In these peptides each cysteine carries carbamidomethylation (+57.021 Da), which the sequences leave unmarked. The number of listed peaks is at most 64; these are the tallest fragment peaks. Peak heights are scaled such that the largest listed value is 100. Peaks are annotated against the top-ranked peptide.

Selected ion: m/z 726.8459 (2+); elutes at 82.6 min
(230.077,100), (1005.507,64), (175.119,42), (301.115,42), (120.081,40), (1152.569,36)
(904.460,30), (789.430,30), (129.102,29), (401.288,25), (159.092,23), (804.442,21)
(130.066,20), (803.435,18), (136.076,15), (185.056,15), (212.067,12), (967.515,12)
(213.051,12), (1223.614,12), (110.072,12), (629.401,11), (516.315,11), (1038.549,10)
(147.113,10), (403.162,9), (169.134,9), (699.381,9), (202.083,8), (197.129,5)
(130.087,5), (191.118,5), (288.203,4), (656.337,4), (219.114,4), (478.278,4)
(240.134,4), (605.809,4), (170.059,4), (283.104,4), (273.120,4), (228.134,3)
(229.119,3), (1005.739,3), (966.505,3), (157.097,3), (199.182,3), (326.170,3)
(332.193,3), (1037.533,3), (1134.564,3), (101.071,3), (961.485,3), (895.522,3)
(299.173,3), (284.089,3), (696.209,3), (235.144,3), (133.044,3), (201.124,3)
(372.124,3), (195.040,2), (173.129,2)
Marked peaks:
mz,ion
120.08,imm F
133.04,imm C(cam)
175.12,y1
191.12,internal-AF-28
201.12,internal-LD-28
202.08,a2
212.07,b2-18
213.05,b2-17
219.11,internal-AF
229.12,internal-LD
230.08,b2
273.12,a3
283.10,b3-18
284.09,b3-17
288.20,y2
301.12,b3
401.29,y3
516.32,y4
629.40,y5
789.43,y6
904.46,y7
1005.51,y8
1134.56,y9-18
1152.57,y9
1223.61,y10
Leading candidate: DNAFTDCLDLLR (0.99)
Chemical formula: C61H97N17O22S | Theoretical neutral mass: 1451.6715 Da | Error: +4.0 ppm | Explained intensity: 64% | Backbone bonds with an ion: 10 of 11 | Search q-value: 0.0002 | Precursor neutral mass: 1451.677 Da | Residues the ladder does not order: D1-N2

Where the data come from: The origin of the sample is Dreissena polymorpha. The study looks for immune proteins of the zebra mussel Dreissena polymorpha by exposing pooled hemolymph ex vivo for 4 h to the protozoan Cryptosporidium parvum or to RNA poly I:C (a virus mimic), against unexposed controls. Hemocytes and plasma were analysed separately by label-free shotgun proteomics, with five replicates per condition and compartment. Digest: trypsin. Run on Q Exactive HF.